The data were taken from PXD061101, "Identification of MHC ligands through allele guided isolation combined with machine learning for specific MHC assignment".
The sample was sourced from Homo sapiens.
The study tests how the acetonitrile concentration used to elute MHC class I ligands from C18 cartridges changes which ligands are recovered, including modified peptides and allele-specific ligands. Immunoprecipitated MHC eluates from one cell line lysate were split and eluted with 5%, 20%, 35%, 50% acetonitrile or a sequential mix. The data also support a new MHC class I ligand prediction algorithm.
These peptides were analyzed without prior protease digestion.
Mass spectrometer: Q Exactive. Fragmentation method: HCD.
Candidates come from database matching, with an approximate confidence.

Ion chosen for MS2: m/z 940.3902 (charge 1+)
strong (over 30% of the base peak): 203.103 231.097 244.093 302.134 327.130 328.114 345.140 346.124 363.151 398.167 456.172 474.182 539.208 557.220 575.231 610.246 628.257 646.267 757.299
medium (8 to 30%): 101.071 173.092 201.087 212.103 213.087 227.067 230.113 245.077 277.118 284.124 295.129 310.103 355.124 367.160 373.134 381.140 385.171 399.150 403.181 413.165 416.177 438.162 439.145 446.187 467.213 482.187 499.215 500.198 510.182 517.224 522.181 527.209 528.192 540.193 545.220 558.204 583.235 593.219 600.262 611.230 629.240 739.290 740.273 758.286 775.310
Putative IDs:
#1 TEDQTAEF: secure
PTMs: none
Chemical formula: C39H57N9O18
Precursor mass error: +0.8 ppm
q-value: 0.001
Protein: Myosin light polypeptide 6 (MYL6, P60660)
Location: 5-12
Organism: Homo sapiens
Observed mass: 939.383 Da
Residues the ladder does not order: T1-E2
What each peak is: [(101.071, "Imm-Q"), (203.103, "a2"), (231.097, "b2"), (277.118, "y2-H2O"), (284.124, "internal-TAE-H2O"), (295.129, "y2"), (302.134, "internal-TAE"), (327.130, "internal-DQT-H2O"), (345.140, "internal-DQT"), (346.124, "b3"), (355.124, "internal-EDQ-H2O"), (373.134, "internal-EDQ"), (416.177, "internal-DQTA"), (446.187, "a4"), (456.172, "b4-H2O"), (467.213, "y4"), (474.182, "b4"), (557.220, "b5-H2O"), (558.204, "b5-NH3"), (575.231, "b5"), (628.257, "b6-H2O"), (629.240, "b6-NH3"), (646.267, "b6"), (757.299, "b7-H2O"), (758.286, "b7-NH3"), (775.310, "b7")]